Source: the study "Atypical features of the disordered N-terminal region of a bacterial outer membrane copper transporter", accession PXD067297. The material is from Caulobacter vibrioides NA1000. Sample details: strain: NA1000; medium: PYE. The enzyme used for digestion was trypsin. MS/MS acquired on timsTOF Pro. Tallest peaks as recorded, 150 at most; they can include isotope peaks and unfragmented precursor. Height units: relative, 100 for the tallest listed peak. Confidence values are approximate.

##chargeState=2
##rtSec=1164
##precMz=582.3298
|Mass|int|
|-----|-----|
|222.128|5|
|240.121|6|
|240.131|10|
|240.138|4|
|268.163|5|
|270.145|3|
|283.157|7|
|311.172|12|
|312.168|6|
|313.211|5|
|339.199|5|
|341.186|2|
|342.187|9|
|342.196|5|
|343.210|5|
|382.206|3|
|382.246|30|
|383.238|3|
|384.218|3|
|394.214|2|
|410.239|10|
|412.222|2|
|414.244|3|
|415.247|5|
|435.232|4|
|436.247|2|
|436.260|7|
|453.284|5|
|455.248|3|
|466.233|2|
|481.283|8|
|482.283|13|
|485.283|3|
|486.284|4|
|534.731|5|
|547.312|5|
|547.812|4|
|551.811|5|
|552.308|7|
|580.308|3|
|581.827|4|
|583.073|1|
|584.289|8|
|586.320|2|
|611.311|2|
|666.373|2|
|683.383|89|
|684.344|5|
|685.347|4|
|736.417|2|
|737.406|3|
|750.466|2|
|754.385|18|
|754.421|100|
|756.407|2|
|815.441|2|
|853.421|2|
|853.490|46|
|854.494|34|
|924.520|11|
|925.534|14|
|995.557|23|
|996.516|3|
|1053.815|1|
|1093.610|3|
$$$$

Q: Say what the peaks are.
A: 222.128 is b3-18; 240.131 is b3; 268.163 is internal-VAP; 270.145 is internal-APT; 311.172 is b4; 342.196 is y7^2; 343.210 is y3; 382.246 is a5; 410.239 is b5; 412.222 is internal-PTAAA; 414.244 is y4; 453.284 is a6; 481.283 is b6; 485.283 is y5; 586.320 is y6; 683.383 is y7; 736.417 is y8-18; 737.406 is y8-17; 754.421 is y8; 853.490 is y9; 854.494 is y9 isotope; 924.520 is y10; 995.557 is y11

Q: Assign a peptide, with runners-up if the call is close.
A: APAAVAPTAAAPR
How sure: very strong, 99%
Could also be: nothing close

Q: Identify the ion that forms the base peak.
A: Peak m/z 754.421 -> y8: the last 8 residues (APTAAAPR), charge 1+.